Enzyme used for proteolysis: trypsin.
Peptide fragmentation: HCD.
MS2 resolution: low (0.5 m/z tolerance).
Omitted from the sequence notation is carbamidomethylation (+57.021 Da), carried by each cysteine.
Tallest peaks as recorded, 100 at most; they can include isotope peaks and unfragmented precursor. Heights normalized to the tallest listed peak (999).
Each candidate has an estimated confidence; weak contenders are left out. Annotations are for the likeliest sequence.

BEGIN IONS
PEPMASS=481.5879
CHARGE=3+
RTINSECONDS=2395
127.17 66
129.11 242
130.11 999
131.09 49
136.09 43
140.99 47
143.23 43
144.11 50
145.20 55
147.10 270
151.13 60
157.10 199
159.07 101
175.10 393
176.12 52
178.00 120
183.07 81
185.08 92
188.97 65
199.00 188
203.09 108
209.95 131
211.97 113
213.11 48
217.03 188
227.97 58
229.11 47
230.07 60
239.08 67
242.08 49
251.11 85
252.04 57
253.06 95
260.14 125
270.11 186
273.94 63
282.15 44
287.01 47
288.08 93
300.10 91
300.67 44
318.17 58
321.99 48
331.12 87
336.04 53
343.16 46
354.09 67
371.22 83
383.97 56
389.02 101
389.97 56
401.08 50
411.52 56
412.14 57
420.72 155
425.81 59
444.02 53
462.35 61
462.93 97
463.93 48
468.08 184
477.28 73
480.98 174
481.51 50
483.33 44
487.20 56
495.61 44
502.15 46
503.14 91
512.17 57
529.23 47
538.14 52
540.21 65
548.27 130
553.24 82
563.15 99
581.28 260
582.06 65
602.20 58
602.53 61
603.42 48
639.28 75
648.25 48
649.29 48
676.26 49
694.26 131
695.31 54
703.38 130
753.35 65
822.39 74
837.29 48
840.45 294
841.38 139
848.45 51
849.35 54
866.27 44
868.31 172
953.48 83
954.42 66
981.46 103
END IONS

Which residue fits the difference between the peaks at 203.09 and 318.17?
The gap comes to 115.08. The residue that fits is aspartate (D), residue mass 115.03.

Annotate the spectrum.
129.11	y1-H2O
130.11	y1-NH3
147.10	y1
175.10	a2
185.08	b2-H2O
203.09	b2
260.14	y2
300.10	b3-H2O
318.17	b3
420.72	y7^2
477.28	y8^2
703.38	y6
840.45	y7
953.48	y8

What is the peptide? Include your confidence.
- TTDTAIHTDNLLK [99%]

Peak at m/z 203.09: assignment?
The identity of the m/z 203.09 peak is b2: the first 2 residues (TT), charge 1+.